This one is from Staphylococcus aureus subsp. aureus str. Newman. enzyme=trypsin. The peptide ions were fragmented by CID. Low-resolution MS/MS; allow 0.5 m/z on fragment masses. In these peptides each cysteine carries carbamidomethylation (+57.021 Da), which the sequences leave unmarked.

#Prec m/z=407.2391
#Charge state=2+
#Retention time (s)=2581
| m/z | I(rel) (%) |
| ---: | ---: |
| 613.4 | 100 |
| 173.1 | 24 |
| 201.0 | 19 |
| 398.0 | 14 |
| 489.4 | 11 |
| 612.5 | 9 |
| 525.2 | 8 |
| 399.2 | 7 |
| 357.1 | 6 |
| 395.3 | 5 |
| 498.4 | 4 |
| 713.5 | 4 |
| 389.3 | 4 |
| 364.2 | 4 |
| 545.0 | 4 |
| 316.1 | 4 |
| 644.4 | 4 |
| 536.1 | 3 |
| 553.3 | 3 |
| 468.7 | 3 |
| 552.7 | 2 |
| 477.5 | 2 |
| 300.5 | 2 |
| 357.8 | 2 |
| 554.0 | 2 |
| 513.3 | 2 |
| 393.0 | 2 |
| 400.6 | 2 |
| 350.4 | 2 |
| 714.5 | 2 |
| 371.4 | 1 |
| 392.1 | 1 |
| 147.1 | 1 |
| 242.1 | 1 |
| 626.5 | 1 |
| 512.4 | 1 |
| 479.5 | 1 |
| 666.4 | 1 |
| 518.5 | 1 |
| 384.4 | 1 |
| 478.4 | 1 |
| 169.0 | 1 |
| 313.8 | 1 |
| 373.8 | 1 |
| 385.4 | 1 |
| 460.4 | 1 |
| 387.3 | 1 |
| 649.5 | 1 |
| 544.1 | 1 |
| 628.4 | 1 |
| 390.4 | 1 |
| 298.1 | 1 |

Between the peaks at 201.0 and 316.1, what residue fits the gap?
Peak-to-peak difference 115.1; matches aspartate (D), residue mass 115.0.

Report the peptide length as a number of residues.
It has 7 residues.

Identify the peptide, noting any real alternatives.
TVDVTIR(+10.01) (98%)

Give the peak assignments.
- 173.1: a2
- 201.0: b2
- 316.1: b3
- 398.0: parent-H2O++
- 613.4: y5